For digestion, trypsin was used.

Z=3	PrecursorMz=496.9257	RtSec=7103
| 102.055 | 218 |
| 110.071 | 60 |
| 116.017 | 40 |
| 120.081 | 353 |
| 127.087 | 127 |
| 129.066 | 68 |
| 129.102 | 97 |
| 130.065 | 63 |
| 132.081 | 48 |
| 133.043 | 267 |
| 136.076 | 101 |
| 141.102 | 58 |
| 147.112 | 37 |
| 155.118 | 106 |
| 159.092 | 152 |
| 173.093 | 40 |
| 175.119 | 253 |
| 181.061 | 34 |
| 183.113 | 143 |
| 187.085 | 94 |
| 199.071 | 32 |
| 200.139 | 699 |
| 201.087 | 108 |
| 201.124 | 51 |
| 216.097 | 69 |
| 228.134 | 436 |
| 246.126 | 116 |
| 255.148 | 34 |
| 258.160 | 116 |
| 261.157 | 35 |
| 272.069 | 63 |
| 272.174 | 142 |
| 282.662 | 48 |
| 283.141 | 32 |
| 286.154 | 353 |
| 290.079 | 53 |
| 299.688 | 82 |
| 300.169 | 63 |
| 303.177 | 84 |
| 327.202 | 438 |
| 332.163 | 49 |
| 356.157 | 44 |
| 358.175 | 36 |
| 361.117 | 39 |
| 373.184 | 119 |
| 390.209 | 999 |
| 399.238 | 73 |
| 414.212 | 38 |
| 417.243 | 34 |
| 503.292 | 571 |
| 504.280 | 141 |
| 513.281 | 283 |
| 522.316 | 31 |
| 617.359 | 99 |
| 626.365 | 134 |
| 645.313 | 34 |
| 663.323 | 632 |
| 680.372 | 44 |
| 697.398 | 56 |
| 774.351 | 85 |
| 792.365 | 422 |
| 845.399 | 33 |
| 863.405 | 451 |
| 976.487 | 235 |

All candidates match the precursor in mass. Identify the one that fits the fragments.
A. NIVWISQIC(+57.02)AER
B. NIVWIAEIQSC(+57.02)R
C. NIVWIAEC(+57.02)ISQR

Candidate C, NIVWIAEC(+57.02)ISQR. The matched b and y ions number 7 for A, 11 for B and 14 for C.

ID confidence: very strong, 99%
Assigned peaks:
102.055 → imm. E
133.043 → imm. C(cam)
159.092 → imm. W
173.093 → int(AE-CO)
175.119 → y1
183.113 → int(IS-H2O)
200.139 → a2
201.087 → int(AE)
201.124 → int(IS)
216.097 → int(SQ)
228.134 → b2
272.069 → int(EC(+57.02)-H2O)
272.174 → int(WI-CO)
286.154 → y2-NH3
290.079 → int(EC(+57.02))
300.169 → int(WI)
303.177 → y2
327.202 → b3
332.163 → y5²⁺
361.117 → int(AEC(+57.02))
373.184 → y3-NH3
390.209 → y3
399.238 → int(IVW)
503.292 → y4
513.281 → b4
626.365 → b5
645.313 → y5-H2O
663.323 → y5
680.372 → b6-NH3
697.398 → b6
774.351 → y6-H2O
792.365 → y6
845.399 → y7-H2O
863.405 → y7
976.487 → y8